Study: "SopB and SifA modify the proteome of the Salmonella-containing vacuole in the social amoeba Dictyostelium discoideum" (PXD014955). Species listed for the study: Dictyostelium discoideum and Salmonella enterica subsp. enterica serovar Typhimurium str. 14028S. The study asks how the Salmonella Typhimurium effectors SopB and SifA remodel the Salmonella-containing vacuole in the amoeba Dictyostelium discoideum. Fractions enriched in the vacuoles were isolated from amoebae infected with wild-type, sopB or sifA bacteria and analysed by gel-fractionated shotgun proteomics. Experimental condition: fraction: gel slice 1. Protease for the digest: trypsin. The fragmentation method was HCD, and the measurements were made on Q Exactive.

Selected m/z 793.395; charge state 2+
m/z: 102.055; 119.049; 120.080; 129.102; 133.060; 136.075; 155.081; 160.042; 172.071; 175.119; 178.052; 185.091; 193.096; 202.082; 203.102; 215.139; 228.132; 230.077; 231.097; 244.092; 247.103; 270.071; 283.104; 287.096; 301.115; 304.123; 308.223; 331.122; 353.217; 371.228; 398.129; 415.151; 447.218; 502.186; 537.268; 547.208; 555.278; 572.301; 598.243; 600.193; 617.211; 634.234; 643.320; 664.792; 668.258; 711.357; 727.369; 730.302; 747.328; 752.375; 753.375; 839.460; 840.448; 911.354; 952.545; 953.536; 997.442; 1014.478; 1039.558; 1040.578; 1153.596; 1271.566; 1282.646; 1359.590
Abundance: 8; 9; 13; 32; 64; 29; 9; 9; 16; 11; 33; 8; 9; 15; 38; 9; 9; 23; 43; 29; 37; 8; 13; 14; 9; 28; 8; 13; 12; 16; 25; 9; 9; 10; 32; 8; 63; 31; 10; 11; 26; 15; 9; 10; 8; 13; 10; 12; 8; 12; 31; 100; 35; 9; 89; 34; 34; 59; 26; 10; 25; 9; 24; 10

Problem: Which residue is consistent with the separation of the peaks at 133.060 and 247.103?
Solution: The gap is 114.043, which matches asparagine (N), residue mass 114.043.

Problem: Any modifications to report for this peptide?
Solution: None.

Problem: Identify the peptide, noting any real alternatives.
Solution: KLESNPGLLSNEGNN
Reliability: confident, 99%

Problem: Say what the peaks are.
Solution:
133.06: y1
247.10: y2
304.12: y3
547.21: y5
634.23: y6
747.33: y7
1014.48: y10
371.23: b3
572.30: b5
839.46: b8
952.55: b9
1039.56: b10
1282.65: b12
727.37: b14 2+
230.08: y2-NH3
287.10: y3-NH3
415.15: y4-H2O
617.21: y6-NH3
730.30: y7-NH3
997.44: y10-NH3
353.22: b3-H2O
555.28: b5-NH3
155.08: PG internal
172.07: GN internal
202.08: SN internal
244.09: NE internal
283.10: NEG-H2O internal
301.12: NEG internal
331.12: ESN internal
102.06: imm E

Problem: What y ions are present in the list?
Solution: y1, y2, y3, y5, y6, y7 and y10.

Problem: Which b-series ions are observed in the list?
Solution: b3, b5, b8, b9, b10, b12 and b14.